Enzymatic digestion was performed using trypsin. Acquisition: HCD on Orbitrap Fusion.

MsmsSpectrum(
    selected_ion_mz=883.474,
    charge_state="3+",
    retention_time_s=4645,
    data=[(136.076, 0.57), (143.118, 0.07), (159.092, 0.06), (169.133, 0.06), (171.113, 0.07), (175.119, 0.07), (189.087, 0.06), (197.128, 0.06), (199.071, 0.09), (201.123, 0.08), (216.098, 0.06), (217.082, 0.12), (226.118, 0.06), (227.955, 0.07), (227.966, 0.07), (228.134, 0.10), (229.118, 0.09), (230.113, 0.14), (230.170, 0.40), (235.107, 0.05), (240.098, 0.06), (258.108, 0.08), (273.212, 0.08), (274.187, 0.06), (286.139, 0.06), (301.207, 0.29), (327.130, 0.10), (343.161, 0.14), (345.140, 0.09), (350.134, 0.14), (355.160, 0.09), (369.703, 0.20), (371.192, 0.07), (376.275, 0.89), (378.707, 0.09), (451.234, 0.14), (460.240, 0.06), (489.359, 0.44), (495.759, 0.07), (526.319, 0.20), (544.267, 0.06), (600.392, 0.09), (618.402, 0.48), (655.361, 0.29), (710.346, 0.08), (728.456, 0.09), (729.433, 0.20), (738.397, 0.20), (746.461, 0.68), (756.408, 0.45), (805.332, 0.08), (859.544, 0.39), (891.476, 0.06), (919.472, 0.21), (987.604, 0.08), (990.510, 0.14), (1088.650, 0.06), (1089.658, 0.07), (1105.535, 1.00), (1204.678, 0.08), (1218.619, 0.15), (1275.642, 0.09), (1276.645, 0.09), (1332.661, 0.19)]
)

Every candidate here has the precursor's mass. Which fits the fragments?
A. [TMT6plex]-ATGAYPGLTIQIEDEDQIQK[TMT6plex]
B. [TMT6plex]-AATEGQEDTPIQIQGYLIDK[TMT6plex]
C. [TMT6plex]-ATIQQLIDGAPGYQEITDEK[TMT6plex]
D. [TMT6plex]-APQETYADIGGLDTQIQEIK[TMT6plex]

D, i.e. [TMT6plex]-APQETYADIGGLDTQIQEIK[TMT6plex].

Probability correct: 99%
Peak annotations:
- 1105.535: b8
- 376.275: y1
- 746.461: y4
- 136.076: Y immonium
- 618.402: y3
- 756.408: b5
- 489.359: y2
- 230.170: whole tag
- 859.544: y5
- 655.361: b4
- 301.207: b1
- 919.472: b6
- 526.319: b3
- 729.433: y4-17
- 738.397: b5-18
- 1332.661: b11
- 1218.619: b9
- 230.113: TQ internal
- 350.134: YAD internal
- 343.161: DIGG internal
- 990.510: b7
- 217.082: DT internal
- 327.130: DTQ-18 internal
- 228.134: IGG internal
- 728.456: y4-18
- 1276.645: b10 isotope
- 345.140: DTQ internal
- 355.160: PQE internal
- 600.392: y3-18
- 1275.642: b10
- 229.118: DI internal
- 199.071: DT-18 internal
- 201.123: DI-28 internal
- 273.212: a1
- 987.604: y6
- 258.108: QE internal
- 171.113: IG internal
- 143.118: IG-28 internal
- 1089.658: y7 isotope
- 371.192: IQE internal
- 240.098: QE-18 internal
- 891.476: a6
- 1088.650: y7
- 189.087: DT-28 internal
- 226.118: PQ internal
- 286.139: DIG internal
- 235.107: YA internal